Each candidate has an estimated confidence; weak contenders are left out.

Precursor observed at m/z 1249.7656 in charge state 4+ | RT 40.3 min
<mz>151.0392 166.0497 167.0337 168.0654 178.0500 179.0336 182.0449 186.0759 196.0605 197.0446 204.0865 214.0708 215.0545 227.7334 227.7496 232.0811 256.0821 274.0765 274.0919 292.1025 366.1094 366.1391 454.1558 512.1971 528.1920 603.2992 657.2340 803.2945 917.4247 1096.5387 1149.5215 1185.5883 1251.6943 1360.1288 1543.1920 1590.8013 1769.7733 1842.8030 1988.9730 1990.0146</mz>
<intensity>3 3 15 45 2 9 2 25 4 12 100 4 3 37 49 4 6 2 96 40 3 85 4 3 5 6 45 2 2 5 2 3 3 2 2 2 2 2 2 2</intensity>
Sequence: no peptide assigned
Precursor neutral mass: 4995.033 Da

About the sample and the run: Protease for the digest: trypsin. MS2 fragmentation method: HCD.